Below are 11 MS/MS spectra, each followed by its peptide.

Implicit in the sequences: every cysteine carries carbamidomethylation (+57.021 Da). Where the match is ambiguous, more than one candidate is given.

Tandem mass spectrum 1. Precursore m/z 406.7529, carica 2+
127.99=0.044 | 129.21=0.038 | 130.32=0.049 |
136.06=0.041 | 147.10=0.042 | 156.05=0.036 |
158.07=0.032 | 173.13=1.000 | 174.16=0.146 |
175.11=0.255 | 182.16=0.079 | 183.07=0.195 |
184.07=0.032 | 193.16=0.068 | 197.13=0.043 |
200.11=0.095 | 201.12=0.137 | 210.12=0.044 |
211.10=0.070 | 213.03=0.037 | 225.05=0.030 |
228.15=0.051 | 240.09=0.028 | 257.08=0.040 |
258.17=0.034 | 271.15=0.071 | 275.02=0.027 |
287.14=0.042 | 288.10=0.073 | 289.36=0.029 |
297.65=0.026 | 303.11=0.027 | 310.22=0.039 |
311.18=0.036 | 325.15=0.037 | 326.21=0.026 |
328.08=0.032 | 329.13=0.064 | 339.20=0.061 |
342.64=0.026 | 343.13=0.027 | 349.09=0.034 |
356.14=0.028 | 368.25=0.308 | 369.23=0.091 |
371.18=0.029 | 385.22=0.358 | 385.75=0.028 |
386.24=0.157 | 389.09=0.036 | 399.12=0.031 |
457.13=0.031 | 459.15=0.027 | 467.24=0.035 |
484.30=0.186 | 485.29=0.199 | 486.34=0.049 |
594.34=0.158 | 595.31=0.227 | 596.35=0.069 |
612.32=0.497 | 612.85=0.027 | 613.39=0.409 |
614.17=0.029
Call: SIQVPLR (very strong)
Peaks accounted for:
y1	175.11
y2	288.10
y3	385.22
y4	484.30
y5	612.32
b2	201.12
b3	329.13
y1-NH3	158.07
y2-NH3	271.15
y4-NH3	467.24
y5-H2O	594.34
y5-NH3	595.31
b2-H2O	183.07
a2	173.13
y5-NH3 M+1	596.35

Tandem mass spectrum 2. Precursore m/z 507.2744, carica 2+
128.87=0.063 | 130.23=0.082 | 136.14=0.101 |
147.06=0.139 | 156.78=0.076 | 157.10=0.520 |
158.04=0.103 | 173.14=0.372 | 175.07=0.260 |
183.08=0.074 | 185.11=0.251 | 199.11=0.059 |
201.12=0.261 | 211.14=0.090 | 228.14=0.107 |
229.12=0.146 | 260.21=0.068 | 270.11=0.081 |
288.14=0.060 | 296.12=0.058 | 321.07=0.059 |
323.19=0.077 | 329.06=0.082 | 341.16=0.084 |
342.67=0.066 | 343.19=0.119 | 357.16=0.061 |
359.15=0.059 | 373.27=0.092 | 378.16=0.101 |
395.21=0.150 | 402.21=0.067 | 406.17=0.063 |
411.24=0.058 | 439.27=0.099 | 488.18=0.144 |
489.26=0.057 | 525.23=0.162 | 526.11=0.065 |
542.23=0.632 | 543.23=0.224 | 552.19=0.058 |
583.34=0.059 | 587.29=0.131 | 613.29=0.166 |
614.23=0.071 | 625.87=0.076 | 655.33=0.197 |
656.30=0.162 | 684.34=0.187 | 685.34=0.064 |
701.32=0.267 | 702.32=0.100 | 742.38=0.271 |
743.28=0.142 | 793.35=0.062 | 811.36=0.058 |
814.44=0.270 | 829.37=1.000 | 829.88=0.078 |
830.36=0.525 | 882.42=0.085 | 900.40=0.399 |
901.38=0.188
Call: LASSIFGYR (very strong)
Peaks accounted for:
y1	175.07
y3	395.21
y4	542.23
y5	655.33
y6	742.38
y7	829.37
y8	900.40
b2	185.11
b4	359.15
y2-NH3	321.07
y3-NH3	378.16
y4-NH3	525.23
y8-H2O	882.42
b4-H2O	341.16
a2 or y1-H2O	157.10
imm. Y	136.14
y4-NH3 M+1	526.11
y4 M+1	543.23
y6 M+1	743.28
y8 M+1	901.38

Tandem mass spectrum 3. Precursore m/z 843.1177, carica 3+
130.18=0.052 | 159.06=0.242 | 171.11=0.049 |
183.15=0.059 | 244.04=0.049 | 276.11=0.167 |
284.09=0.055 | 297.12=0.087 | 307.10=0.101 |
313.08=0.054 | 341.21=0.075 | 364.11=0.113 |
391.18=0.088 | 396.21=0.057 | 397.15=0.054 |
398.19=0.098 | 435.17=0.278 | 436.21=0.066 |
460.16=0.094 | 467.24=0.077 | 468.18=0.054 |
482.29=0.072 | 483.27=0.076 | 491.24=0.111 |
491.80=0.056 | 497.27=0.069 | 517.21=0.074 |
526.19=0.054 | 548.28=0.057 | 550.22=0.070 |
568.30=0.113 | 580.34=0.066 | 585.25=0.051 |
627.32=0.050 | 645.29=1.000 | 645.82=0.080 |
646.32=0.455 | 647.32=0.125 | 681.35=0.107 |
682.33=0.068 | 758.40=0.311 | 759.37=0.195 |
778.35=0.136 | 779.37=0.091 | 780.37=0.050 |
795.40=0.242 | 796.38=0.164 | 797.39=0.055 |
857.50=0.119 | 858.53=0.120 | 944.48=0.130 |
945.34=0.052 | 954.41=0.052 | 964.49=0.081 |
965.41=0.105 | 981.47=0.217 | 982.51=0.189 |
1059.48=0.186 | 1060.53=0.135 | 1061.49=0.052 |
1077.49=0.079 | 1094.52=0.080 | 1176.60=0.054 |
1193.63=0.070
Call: TPAQVALNWLVFQDSVIPIAGCK (very strong)
Peaks accounted for:
y2	307.10
y3	364.11
y4	435.17
y5	548.28
y6	645.29
y7	758.40
y8	857.50
y9	944.48
y10	1059.48
b4	398.19
b5	497.27
b6	568.30
b7	681.35
b8	795.40
b9	981.47
b9^2	491.24
b10	1094.52
b11	1193.63
y6-H2O	627.32
y11-H2O^2	585.25
b6-H2O	550.22
b8-NH3	778.35
b9-NH3	964.49
b10-NH3	1077.49
b11-NH3	1176.60
a2	171.11
imm. W	159.06
y4 M+1	436.21
y7 M+1	759.37
y9 M+1	945.34
y10 M+1	1060.53

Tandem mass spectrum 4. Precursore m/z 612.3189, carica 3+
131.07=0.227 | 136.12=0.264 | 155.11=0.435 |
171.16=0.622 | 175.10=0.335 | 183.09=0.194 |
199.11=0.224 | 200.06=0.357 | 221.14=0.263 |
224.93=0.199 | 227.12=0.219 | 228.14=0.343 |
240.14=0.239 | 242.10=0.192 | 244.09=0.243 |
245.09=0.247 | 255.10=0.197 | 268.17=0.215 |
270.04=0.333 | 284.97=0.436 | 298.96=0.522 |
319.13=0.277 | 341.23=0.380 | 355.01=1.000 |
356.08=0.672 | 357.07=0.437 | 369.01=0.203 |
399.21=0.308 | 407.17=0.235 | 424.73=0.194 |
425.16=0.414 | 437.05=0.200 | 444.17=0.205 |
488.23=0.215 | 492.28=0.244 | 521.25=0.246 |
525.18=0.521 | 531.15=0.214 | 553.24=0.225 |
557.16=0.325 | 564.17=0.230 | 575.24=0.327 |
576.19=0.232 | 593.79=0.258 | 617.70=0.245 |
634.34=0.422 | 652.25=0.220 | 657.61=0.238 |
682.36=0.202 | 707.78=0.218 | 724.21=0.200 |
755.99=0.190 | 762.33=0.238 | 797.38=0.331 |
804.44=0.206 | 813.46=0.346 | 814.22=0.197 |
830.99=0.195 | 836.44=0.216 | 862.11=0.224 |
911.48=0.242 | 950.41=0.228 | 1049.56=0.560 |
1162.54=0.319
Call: VYSVAELYLYGLGMTR (strong)
Peaks accounted for:
y1	175.10
y3	407.17
y6	634.34
y7	797.38
y7^2	399.21
y10^2	593.79
b7	762.33
b15^2	830.99
b2-H2O	245.09
a5	492.28
imm. Y	136.12

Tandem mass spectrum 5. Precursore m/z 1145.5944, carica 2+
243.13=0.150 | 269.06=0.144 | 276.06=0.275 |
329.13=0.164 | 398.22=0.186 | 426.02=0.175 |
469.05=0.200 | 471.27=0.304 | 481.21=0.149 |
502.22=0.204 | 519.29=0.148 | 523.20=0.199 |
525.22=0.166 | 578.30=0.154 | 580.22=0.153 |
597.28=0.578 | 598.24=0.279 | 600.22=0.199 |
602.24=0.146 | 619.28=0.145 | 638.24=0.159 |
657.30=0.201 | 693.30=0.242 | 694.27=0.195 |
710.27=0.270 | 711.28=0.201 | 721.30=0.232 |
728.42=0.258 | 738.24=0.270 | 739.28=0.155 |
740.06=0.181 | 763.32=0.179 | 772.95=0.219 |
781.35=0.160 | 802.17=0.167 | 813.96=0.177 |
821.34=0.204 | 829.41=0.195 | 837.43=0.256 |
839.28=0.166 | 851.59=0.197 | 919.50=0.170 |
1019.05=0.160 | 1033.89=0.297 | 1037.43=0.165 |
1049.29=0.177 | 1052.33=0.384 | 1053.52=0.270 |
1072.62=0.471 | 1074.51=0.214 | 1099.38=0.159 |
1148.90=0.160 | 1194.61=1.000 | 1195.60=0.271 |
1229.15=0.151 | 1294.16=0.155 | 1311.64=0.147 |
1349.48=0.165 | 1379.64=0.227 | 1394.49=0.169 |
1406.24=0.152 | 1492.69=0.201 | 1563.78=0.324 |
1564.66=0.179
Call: QGGENQIAIANPLFVEYSALR (strong)
Peaks accounted for:
y6	738.24
y7	837.43
y10	1194.61
y12	1379.64
y13	1492.69
y14	1563.78
b3	243.13
y6-NH3	721.30
y20-H2O^2	1072.62
b5-NH3	469.05
b7-NH3	710.27
b8-NH3	781.35
y6 M+1	739.28
y10 M+1	1195.60
y14 M+1	1564.66

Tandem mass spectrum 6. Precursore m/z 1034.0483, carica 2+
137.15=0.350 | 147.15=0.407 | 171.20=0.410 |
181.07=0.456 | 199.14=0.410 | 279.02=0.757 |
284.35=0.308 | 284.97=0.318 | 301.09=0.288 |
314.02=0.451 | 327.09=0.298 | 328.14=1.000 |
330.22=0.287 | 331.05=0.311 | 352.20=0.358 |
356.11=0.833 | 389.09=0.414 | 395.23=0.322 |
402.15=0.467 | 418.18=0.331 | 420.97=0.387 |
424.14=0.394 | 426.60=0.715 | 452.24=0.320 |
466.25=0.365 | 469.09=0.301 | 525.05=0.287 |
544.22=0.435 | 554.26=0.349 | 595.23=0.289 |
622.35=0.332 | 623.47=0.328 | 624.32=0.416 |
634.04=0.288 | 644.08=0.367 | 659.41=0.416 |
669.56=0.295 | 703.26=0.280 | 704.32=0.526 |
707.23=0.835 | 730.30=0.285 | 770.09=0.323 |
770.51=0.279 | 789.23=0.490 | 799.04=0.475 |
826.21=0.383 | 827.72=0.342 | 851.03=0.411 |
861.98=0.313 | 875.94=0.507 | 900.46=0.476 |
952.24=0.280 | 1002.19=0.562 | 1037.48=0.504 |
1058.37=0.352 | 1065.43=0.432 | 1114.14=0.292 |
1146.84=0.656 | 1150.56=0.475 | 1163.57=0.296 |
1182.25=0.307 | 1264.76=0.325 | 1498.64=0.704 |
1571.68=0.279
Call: TPELESFLIEITADIFTK (strong)
Peaks accounted for:
y1	147.15
y3	395.23
y9	1037.48
y10	1150.56
b2	199.14
b3	328.14
b2-H2O	181.07
a2	171.20

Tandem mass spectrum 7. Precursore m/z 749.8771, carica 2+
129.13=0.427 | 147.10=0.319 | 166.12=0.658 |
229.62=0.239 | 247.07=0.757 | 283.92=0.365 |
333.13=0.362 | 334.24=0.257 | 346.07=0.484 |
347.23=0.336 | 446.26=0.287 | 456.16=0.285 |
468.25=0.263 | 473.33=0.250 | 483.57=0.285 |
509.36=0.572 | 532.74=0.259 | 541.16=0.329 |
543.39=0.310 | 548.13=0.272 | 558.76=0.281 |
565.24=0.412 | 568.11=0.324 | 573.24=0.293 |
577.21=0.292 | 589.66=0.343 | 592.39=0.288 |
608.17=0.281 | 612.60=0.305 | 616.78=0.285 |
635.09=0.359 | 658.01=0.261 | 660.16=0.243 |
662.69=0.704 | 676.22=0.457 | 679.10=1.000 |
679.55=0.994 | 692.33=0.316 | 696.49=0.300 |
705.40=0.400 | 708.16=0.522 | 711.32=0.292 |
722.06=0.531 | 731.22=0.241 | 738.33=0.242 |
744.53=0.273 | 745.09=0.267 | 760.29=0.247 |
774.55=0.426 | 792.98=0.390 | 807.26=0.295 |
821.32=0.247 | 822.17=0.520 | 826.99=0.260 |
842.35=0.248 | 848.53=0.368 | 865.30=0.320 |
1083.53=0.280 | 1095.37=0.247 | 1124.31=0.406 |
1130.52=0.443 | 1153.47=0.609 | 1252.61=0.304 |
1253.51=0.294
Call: VM(+15.99)VAQNEAGHLWK (very strong)
Peaks accounted for:
y1	147.10
y2	333.13
y3	446.26
y6	711.32
y10	1153.47
y10^2	577.21
y11	1252.61
b2	247.07
b3	346.07
y1-H2O	129.13
y4-H2O	565.24
y9-H2O^2	532.74
b8-NH3	842.35
a7	760.29
y11 M+1	1253.51

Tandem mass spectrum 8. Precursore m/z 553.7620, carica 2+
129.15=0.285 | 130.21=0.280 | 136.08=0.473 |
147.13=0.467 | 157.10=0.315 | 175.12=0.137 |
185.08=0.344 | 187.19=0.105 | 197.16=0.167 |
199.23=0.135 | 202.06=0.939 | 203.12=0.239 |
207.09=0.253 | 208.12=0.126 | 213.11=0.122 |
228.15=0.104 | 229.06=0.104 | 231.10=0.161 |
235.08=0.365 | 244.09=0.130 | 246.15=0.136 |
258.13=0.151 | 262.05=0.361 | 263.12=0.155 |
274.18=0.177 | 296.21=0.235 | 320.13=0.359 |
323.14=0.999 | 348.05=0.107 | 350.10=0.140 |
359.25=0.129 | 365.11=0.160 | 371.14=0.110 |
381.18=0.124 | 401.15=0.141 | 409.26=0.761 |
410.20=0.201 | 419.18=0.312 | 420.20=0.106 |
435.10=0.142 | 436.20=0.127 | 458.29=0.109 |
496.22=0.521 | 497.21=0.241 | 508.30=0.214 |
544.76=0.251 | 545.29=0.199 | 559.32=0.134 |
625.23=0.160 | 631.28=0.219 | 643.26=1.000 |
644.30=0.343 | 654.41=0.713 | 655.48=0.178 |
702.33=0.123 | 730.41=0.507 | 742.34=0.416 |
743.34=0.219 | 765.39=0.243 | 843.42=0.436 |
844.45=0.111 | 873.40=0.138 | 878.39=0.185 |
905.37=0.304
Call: SNYVFSFDK (very strong)
Peaks accounted for:
y1	147.13
y2	262.05
y3	409.26
y4	496.22
y5	643.26
y6	742.34
y7	905.37
b2	202.06
b3	365.11
y1-H2O	129.15
y2-H2O	244.09
y5-H2O	625.23
b2-NH3	185.08
b3-NH3	348.05
p-H2O^2	544.76
imm. Y	136.08
y3 M+1	410.20
y5 M+1	644.30
y6 M+1	743.34

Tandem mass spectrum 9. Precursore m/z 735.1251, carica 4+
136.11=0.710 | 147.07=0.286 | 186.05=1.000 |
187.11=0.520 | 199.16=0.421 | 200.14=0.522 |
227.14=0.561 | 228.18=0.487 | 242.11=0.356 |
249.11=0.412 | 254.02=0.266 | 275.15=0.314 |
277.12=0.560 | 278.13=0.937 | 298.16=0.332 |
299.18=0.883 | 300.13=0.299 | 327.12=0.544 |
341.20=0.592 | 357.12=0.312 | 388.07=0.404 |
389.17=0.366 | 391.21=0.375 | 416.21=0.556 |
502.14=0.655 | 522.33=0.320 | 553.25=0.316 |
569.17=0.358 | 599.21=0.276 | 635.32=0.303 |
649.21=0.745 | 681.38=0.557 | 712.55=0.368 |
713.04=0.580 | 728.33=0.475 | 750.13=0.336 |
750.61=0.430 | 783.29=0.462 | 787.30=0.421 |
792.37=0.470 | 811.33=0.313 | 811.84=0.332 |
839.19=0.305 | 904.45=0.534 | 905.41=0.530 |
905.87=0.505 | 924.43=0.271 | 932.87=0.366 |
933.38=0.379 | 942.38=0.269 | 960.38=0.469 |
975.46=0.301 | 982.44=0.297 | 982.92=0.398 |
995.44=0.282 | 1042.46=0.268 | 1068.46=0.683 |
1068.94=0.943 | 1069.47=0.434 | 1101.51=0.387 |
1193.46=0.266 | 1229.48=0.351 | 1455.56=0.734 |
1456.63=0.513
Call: ANLLYNLPDNPEKPEAGNYHNLLEAK (strong)
Peaks accounted for:
y1	147.07
y9	1101.51
y11	1229.48
y13	1455.56
y13^2	728.33
y14^2	792.37
y16^2	905.87
y19^2	1068.94
y19^3	713.04
y20^3	750.61
b2	186.05
b3	299.18
y2-H2O	200.14
imm. Y	136.11
y13 M+1	1456.63

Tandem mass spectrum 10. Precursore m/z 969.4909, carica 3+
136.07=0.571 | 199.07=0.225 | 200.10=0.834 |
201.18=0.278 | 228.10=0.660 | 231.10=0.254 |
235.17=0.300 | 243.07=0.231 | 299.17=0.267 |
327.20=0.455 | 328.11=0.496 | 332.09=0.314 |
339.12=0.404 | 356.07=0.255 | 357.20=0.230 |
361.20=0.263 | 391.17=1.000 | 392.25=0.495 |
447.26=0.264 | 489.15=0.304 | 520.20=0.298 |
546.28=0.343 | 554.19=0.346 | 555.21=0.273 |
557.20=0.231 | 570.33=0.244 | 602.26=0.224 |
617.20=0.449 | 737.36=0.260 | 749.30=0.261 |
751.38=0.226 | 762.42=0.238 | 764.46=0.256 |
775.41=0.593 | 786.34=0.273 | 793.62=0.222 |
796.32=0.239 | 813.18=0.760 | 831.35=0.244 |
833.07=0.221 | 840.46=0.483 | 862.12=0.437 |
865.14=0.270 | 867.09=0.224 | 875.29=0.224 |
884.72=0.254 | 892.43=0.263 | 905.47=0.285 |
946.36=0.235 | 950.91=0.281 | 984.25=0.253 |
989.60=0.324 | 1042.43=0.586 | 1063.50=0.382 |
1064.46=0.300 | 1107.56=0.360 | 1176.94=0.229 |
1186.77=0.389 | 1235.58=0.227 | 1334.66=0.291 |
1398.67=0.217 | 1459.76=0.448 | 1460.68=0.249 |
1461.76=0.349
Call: NLYYVQFGNQSELDKYIDQQVLTK (strong)
Peaks accounted for:
y3	361.20
y7	831.35
y9	1107.56
y10	1235.58
y14^2	840.46
y18^2	1063.50
y20^2	1176.94
b2	228.10
b3	391.17
b4	554.19
y5-H2O	570.33
b6-NH3	764.46
a2	200.10
y2-NH3 or y4^2	231.10
imm. Y	136.07

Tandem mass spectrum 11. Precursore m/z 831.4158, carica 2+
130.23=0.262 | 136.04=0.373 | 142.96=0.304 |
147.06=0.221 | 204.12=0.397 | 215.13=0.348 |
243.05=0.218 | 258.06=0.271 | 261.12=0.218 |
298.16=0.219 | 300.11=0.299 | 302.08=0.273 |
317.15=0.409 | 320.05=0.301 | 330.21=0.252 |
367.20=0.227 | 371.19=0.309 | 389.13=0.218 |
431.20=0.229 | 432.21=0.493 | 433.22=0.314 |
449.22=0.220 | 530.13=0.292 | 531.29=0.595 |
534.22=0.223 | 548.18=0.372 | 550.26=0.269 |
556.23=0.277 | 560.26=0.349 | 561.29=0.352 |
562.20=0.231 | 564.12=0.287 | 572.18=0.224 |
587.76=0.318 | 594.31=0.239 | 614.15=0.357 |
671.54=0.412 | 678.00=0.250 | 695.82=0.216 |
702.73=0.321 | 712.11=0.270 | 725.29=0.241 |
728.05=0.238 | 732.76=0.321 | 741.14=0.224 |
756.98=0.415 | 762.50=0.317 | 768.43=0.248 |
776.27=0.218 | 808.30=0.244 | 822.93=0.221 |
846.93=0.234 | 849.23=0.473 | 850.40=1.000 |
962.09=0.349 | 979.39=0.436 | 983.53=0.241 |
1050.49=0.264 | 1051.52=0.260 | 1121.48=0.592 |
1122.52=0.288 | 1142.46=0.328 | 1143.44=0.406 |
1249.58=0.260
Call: ELGIQAEIEETTSNK (very strong)
Peaks accounted for:
y1	147.06
y2	261.12
y4	449.22
y5	550.26
y7	808.30
y9	1050.49
y10	1121.48
y10^2	561.29
y11	1249.58
b2	243.05
b3	300.11
b7	741.14
b9	983.53
y3-H2O	330.21
y4-H2O	431.20
b6-H2O	594.31
a2	215.13
y10 M+1	1122.52

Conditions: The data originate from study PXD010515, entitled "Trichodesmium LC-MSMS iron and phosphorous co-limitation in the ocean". The sample originates from Trichodesmium erythraeum IMS101. Proteins extracted, embedded in polyacrylamide tube gel, reduced, alkylated, trypsin digested, peptides extracted; label-free LC-MS/MS on Orbitrap Fusion. The sample: strain: IMS101. Digestion: trypsin. The spectra were recorded on Orbitrap Fusion. Fragment tolerance: 0.5 m/z.